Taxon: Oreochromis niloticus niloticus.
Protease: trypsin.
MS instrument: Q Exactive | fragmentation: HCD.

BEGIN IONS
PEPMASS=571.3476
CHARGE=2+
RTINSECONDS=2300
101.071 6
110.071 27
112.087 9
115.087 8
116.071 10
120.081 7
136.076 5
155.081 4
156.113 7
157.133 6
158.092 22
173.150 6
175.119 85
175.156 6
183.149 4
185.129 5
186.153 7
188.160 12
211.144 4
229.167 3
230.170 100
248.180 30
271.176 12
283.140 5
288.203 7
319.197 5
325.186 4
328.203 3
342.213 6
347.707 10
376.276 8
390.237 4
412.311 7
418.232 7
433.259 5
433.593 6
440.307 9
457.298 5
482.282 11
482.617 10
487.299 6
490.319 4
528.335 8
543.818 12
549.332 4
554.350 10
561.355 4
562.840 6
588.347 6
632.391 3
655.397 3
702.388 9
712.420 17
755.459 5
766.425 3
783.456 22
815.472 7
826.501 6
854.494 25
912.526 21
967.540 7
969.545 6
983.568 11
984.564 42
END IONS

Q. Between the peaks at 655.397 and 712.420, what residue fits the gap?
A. The interval measures 57.023 and matches glycine (G), residue mass 57.021.

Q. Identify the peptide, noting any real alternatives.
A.
1. (tmt)-PLNTGAALR (very high)

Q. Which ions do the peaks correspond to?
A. 112.09 (immonium R-NH3), 158.09 (y_1-NH3+), 175.12 (y_1+), 230.17 (tag ion), 271.18 (y_2-NH3+), 288.20 (y_2+), 342.21 (y_3-NH3+), 412.31 (a_2+), 440.31 (b_2+), 487.30 (y_5+), 554.35 (b_3+), 562.84 (parent-NH3++), 588.35 (y_6+), 655.40 (b_4+), 702.39 (y_7+), 712.42 (b_5+), 755.46 (a_6+), 766.43 (b_6-NH3+), 783.46 (b_6+), 815.47 (y_8+), 826.50 (a_7+), 854.49 (b_7+)

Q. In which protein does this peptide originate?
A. VWFA domain-containing protein (A0A669B3T1), residues 658 to 666; it is shared, with other genes numbering 2.

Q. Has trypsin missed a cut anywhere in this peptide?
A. No site was missed.

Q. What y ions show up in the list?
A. y1, y2, y5, y6, y7 and y8.